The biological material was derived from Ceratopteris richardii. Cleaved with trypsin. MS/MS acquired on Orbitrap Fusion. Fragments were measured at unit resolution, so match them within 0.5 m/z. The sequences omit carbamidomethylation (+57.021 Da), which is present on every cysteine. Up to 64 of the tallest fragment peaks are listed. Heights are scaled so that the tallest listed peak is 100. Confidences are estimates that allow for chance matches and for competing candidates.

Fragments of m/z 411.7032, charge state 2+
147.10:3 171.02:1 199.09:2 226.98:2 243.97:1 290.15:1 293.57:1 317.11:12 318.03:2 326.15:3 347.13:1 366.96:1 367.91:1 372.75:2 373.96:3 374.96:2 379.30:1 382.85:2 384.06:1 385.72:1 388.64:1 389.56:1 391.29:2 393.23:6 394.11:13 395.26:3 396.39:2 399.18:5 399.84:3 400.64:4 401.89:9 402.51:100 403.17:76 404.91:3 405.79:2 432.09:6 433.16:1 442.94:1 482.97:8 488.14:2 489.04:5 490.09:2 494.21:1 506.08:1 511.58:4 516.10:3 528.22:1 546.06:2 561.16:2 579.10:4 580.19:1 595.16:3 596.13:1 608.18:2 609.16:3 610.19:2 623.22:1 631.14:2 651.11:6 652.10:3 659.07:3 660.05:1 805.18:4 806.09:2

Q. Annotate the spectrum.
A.
y1+ +K	147.10
y3+ +GL	317.11
y4+ +D	432.09
y5+ +F	579.10
b2-NH3+	226.98
b3-NH3+	373.96
b4-NH3+	489.04
b5-NH3+	546.06
b6-NH3+	659.07
prec-H2O++	402.51
y4+ iso1	433.16
b4-NH3+ iso1	490.09
y5+ iso1	580.19
b6-NH3+ iso1	660.05

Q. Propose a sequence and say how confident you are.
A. QDFDGLK, probability 0.90

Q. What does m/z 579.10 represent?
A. That peak, m/z 579.10, is y5+: the last 5 residues (FDGLK), charge 1+.